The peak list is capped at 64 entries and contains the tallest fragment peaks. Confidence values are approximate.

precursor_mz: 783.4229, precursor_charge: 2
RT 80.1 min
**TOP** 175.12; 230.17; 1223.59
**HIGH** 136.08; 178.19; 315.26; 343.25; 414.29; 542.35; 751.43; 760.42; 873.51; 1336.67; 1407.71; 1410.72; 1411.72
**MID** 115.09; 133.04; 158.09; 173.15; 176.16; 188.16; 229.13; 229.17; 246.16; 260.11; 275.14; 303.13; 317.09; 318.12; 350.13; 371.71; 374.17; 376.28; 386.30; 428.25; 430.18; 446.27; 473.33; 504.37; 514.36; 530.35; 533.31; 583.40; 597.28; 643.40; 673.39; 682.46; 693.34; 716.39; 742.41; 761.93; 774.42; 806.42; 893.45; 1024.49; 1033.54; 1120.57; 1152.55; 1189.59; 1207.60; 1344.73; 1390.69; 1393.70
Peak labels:
175.12 → y1
246.16 → y2
446.27 → y4
533.31 → y5
693.34 → y6
806.42 → y7
893.45 → y8
1024.49 → y9
1152.55 → y10
1223.59 → y11
343.25 → b1
414.29 → b2
542.35 → b3
673.39 → b4
760.42 → b5
873.51 → b6
1033.54 → b7
1120.57 → b8
1207.60 → b9
158.09 → y1-NH3
229.13 → y2-NH3
742.41 → b5-H2O
1189.59 → b9-H2O
315.26 → a1
386.30 → a2
514.36 → a3
774.42 → prec-H2O^2
260.11 → int QM
133.04 → imm(C(cam))
230.17 → whole tag
Top hit: [TMT6plex]-LAQMSIC[Carbamidomethyl]SSLAR
How sure: 0.99
PTMs: a TMT 6/10/11-plex tag on the N-terminus and carbamidomethylation on C7 | Chemical formula: C62[13C]4H117N18[15N]O20S2 | Precursor mass error: +2.8 ppm | Intensity explained: 57% | Order not shown by the fragments: none

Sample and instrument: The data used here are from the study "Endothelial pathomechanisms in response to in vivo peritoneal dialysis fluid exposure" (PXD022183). The sample originates from Homo sapiens. For digestion, trypsin was used. Spectra were recorded on Q Exactive using HCD fragmentation.